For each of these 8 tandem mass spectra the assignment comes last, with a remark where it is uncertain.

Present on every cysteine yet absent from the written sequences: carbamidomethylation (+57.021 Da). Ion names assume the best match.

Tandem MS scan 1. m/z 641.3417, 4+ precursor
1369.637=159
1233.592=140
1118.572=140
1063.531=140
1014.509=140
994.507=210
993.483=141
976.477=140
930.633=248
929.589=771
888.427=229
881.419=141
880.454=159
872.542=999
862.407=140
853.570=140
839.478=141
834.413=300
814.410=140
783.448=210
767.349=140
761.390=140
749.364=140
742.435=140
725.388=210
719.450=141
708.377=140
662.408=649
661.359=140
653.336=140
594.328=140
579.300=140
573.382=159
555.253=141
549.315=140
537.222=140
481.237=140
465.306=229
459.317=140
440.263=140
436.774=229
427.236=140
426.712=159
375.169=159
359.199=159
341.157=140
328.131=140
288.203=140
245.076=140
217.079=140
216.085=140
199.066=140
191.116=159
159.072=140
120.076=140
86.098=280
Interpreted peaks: 872.54 y7, 662.41 y5, 86.10 imm L/I, 436.77 y7 2+, 217.08 a2, 245.08 b2, 288.20 y2, 549.32 y4, 1118.57 b10, 1233.59 b11
Match: DETGAIFIDRDPAAFAPILNFLR
Confidence in the match: 90%

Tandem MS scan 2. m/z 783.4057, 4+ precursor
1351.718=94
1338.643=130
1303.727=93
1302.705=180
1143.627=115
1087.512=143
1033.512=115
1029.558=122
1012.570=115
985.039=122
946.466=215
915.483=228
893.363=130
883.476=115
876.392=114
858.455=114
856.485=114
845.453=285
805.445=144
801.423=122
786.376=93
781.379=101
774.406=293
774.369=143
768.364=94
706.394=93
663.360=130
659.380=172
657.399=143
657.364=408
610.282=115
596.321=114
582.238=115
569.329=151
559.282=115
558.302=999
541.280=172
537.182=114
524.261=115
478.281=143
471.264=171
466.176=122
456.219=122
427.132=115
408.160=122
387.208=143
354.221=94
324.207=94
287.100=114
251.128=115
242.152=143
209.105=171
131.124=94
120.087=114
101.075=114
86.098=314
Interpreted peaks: 558.30 y5, 657.36 y6, 86.10 imm L/I, 541.28 y5-NH3, 569.33 b5, 242.15 b2, 1012.57 y9, 856.49 b8, 1351.72 y12
Match: LQLDVSSIVLSAQDFYHAMQNIVPASQR
Confidence in the match: 60%

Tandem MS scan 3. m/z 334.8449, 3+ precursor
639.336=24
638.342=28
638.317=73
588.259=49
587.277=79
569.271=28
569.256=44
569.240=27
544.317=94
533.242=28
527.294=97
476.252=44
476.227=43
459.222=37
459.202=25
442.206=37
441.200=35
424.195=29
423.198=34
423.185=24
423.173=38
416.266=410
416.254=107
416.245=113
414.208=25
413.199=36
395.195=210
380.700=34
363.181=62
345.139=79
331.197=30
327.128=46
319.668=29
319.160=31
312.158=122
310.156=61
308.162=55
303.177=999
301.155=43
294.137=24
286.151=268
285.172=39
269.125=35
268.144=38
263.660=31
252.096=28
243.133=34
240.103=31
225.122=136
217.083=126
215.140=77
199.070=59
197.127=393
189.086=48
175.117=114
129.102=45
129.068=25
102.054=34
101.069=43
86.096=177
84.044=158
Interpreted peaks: 303.18 y2, 416.27 y3, 286.15 y2-NH3, 86.10 imm L/I, 84.04 imm E-H2O, 225.12 b2-H2O, 217.08 int SE, 312.16 b3-H2O, 175.12 y1, 527.29 y4-NH3, 544.32 y4, 587.28 b5, 345.14 int SEQ, 215.14 a2, 199.07 int SE-H2O, 189.09 int SE-CO, 327.13 int SEQ-H2O, 569.26 b5-H2O, 101.07 imm Q, 441.20 b4-H2O, 102.05 a1, 243.13 b2, 380.70 y6 2+, 459.20 b4
Match: ELSEQIQR
Confidence in the match: 99%

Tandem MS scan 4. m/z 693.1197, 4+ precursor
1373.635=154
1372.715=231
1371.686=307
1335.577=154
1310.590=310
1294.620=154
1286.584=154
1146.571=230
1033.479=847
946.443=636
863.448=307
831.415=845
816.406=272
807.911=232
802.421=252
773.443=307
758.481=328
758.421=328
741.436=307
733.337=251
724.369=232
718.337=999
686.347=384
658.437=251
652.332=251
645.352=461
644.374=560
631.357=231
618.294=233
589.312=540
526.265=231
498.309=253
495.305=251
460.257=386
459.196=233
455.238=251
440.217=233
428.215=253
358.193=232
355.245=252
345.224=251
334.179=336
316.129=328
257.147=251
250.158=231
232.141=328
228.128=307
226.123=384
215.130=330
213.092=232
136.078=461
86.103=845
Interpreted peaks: 718.34 y6, 1033.48 y9, 831.42 y7, 946.44 y8, 136.08 imm Y, 460.26 y4, 686.35 y13 2+, 334.18 int YLG, 232.14 y2, 1371.69 y13, 428.22 int GQEL, 345.22 y3, 1146.57 y10
Match: LQVGQELLLYLGAPGAISDLEEDLGR
Confidence in the match: 90%

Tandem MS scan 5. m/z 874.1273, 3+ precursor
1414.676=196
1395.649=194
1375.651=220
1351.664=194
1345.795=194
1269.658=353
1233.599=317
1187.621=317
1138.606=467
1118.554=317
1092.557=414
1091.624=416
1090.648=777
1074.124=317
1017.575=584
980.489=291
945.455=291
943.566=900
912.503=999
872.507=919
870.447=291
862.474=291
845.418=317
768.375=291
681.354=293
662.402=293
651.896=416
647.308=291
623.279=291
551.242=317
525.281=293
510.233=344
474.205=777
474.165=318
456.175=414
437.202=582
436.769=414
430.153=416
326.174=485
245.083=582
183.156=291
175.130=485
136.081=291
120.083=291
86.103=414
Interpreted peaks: 943.57 y8, 1090.65 y9, 1017.58 y17 2+, 245.08 b2, 436.77 y7 2+, 456.18 b5-H2O, 1074.12 y18 2+, 1118.55 b10, 1233.60 b11, 662.40 y5, 120.08 imm F, 1414.68 b13-NH3
Match: DETGAIFIDRDPTVFAPILNFLR
Confidence in the match: 90%

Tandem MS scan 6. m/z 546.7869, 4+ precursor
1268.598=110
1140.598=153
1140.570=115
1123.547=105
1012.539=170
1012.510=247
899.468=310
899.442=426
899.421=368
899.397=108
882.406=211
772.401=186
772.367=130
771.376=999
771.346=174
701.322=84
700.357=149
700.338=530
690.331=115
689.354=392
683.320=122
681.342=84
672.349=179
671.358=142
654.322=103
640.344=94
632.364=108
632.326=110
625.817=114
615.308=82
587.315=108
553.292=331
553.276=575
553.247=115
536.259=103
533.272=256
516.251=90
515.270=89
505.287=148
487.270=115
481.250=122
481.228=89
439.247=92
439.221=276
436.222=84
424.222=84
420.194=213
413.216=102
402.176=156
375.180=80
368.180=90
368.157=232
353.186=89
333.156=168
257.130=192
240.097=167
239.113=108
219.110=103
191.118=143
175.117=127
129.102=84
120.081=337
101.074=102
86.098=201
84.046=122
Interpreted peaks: 771.38 y6, 553.28 y4, 700.34 y5, 899.44 y7, 689.35 b7, 120.08 imm F, 899.47 b9-NH3, 439.22 y3, 533.27 b5, 1012.51 y8, 420.19 b4, 882.41 y7-NH3, 86.10 imm L/I, 333.16 b3, 402.18 b4-H2O, 191.12 a2, 671.36 b7-H2O, 175.12 y1, 683.32 y5-NH3, 1140.57 y9, 690.33 y11-NH3 2+, 625.82 y10-H2O 2+, 1123.55 y9-NH3, 219.11 b2, 413.22 int GVQQ, 516.25 b5-NH3, 515.27 b5-H2O, 615.31 b6-NH3
Match: FANSLVGVQQQLQAFNTYR
Confidence in the match: 99%

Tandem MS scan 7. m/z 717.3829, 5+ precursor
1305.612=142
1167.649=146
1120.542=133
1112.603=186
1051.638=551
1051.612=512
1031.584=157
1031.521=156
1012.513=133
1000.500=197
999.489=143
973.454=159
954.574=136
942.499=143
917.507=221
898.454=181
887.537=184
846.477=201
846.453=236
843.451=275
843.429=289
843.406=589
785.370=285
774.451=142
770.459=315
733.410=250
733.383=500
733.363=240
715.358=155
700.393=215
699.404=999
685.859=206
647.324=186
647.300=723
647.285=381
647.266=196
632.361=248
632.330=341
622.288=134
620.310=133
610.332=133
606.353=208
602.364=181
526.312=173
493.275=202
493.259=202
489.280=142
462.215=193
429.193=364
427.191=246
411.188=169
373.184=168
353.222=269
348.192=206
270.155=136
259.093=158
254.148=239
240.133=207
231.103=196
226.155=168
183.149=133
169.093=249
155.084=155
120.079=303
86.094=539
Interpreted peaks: 699.40 y7, 647.30 b5, 843.41 b7, 86.09 imm L/I, 1051.61 y11, 429.19 b3, 770.46 y8, 120.08 imm F, 353.22 int PVVG, 1112.60 b10, 602.36 y6, 526.31 y11 2+, 411.19 b3-H2O, 942.50 b8, 999.49 b9, 954.57 y10, 1012.51 b19 2+
Match: HQYFAPVVGLEEVEAEGAPGVAPALPALAPLSSPAK
Confidence in the match: 90%

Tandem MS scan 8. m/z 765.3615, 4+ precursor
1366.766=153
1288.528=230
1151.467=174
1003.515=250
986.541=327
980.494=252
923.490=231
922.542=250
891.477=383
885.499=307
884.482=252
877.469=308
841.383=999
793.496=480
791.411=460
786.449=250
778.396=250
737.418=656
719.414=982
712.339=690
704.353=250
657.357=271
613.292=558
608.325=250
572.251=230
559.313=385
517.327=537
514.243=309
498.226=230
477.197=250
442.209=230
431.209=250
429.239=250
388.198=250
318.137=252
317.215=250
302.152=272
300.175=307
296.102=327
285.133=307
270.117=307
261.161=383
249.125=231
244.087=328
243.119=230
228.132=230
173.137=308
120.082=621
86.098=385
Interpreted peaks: 841.38 b7, 712.34 b6, 120.08 imm F, 517.33 y5, 793.50 y7, 86.10 imm L/I, 514.24 b9-H2O 2+, 285.13 b2, 317.22 y3, 922.54 y8
Match: HFNDVVEFGENQEFTDDIEYLLSGLK
Confidence in the match: 90%

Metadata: The sample comes from Homo sapiens. Shotgun proteome profiling of a human induced pluripotent stem cell line using a long monolithic silica C18 column without prefractionation. Replicate injections were measured to build a protein database; no experimental comparison is designed. Tryptic peptides from 4 µg cell lysate, injected onto 2 m monolithic silica C18 capillary column (100 µm i.d.), 8 h gradient at 500 nL/min, TripleTOF 5600. Protein cleavage by trypsin. The measurements were made on TripleTOF 5600.